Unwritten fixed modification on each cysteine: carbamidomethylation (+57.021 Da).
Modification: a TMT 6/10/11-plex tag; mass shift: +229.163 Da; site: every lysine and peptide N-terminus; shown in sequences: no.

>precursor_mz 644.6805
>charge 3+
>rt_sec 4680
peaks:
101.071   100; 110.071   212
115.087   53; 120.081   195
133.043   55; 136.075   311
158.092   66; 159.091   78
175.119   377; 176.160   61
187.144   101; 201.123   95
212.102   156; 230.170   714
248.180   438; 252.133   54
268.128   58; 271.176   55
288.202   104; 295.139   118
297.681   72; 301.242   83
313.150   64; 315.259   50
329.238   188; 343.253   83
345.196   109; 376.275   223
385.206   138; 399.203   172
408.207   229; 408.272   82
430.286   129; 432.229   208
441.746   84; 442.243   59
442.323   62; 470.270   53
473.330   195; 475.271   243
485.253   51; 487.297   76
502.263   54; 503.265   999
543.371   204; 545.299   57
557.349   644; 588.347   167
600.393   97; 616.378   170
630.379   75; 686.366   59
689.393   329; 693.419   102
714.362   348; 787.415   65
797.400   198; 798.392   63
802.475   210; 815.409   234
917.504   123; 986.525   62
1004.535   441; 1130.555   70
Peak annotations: y1+ at 175.12, y2+ at 288.20, y4+ at 487.30, y5+ at 588.35, y6+ at 689.39, y7+ at 802.48, y8+ at 917.50, y9+ at 1004.54, b1+ at 345.20, b2+ at 432.23, b3+ at 503.27, b5+ at 714.36, b6+ at 815.41, b9+ at 1130.56, y1-NH3+ at 158.09, y2-NH3+ at 271.18, y4-NH3+ at 470.27, y9-H2O+ at 986.53, b3-H2O+ at 485.25, b6-H2O+ at 797.40, a3+ at 475.27, a5+ at 686.37, a6+ at 787.42, internal-LS at 201.12, internal-PN at 212.10, internal-PNT-H2O at 295.14, internal-PNT at 313.15, immonium Q at 101.07, whole tag at 230.17
Top hit: DSAPNTLSDLTTQALR
ID confidence: secure, 99%
PTMs: only the fixed ones; Error: +1.8 ppm; Cleavages seen: 13 of 15; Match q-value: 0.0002; From protein: Pantetheinase (VNN1, Q58CQ9); Position in protein: 484-499; Protein's organism: Bos taurus

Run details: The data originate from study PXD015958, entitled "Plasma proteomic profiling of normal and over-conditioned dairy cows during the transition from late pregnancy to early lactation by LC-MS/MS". organism=Bos taurus. The study asks how the plasma proteome of dairy cows changes during the transition from late pregnancy to early lactation, and whether it differs between over-conditioned (high body condition score) and normal cows. Plasma from 5 cows per group at days -49, +7 and +21 relative to calving was measured by TMT 10plex quantitative proteomics, with a pooled internal standard in each plex. Digestion: trypsin. Mass spectrometer used: Q Exactive Plus.